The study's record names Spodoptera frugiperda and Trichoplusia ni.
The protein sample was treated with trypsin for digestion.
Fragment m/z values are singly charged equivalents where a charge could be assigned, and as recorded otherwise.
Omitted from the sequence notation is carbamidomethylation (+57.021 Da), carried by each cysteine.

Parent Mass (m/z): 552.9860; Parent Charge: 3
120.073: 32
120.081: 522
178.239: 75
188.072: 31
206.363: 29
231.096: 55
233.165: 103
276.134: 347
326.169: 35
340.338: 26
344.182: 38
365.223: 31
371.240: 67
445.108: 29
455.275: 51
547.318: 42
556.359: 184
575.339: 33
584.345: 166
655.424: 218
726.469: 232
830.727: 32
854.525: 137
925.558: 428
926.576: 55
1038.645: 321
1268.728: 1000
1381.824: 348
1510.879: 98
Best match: GAFLTEIAQAVGKPVR
Conf.: confident, 99%
Elemental formula: C75H125N21O21
Theoretical neutral mass: 1655.9359 Da
Cleavages seen: 10 of 15
Protein match: Helicase sen1 (LOC113501538, A0A7E5WDL7)
Observed mass: 1655.936 Da
Ions assigned:
120.073: 32 <unknown>
120.081: 522 <immonium F>
178.239: 75 <unknown>
188.072: 31 <unknown>
206.363: 29 <unknown>
231.096: 55 <internal TE>
233.165: 103 <unknown>
276.134: 347 <b3>
326.169: 35 <internal LTE-H2O>
340.338: 26 <unknown>
344.182: 38 <internal LTE>
365.223: 31 <unknown>
371.240: 67 <y3>
445.108: 29 <unknown>
455.275: 51 <unknown>
547.318: 42 <prec-NH3+++>
556.359: 184 <y5>
575.339: 33 <y11-H2O++>
584.345: 166 <y11++>
655.424: 218 <y6>
726.469: 232 <y7>
830.727: 32 <unknown>
854.525: 137 <y8>
925.558: 428 <y9>
926.576: 55 <unknown>
1038.645: 321 <y10>
1268.728: 1000 <y12>
1381.824: 348 <y13>
1510.879: 98 <y14-H2O>